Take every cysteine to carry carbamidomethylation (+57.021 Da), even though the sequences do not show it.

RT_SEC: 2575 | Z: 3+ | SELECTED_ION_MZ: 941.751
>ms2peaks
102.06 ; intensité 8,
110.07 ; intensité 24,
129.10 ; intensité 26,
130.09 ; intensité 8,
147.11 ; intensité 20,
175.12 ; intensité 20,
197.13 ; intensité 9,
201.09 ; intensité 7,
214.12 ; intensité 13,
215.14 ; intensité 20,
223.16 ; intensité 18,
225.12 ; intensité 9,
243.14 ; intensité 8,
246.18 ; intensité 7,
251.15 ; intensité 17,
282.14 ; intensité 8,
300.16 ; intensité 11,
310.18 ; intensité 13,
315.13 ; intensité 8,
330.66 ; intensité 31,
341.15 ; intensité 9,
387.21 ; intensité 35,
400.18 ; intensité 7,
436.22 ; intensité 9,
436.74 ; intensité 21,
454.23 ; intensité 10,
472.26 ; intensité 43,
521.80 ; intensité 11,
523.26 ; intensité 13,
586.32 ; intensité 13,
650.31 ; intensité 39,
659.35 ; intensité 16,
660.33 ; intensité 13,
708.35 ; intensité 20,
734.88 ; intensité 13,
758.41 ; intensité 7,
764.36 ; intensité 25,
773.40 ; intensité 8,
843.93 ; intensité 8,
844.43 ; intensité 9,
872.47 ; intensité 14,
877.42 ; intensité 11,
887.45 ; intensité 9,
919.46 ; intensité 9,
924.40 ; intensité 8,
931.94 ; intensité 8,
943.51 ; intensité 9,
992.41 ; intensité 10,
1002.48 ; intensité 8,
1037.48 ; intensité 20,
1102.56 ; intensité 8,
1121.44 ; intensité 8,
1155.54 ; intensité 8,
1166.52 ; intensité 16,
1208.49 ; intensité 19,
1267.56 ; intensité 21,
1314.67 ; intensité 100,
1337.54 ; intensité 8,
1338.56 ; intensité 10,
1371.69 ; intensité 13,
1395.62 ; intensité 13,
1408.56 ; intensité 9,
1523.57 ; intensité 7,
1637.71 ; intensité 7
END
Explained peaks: {"y1 +K": 147.11, "y2 +V": 246.18, "y8": 992.41, "y9 +E": 1121.44, "y10 +S": 1208.49, "y11 +E": 1337.54, "y12 +A": 1408.56, "y13 +D": 1523.57, "b2 +HI": 251.15, "b5 +SGQ": 523.26, "b6 +H": 660.33, "b6(2+)": 330.66, "b7 +L": 773.40, "b7(2+)": 387.21, "b8 +V": 872.47, "b8(2+)": 436.74, "b9 +A": 943.51, "b9(2+)": 472.26, "b10(2+) +V": 521.80, "b11(2+) +E": 586.32, "b13(2+) +ED": 708.35, "y1-18": 129.10, "y1-17": 130.09, "a2": 223.16, "int. AVE-18": 282.14, "int. AVE": 300.16, "immonium E": 102.06, "immonium H": 110.07}
Candidate: HISGQHLVAVEEDAESEDEEEEDVK (firm, 99%)
Modifications: none | Molecular formula: C116H179N31O51 | Calculated mass: 2822.2366 Da | From protein: Nucleophosmin (NPM1, P06748) | Protein positions: 110-134 | Species: Homo sapiens

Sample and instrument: The material is from Homo sapiens. Sample details: material: liver tissue; method: LC-MS/MS, Q Exactive HF. MS/MS fragmentation: HCD.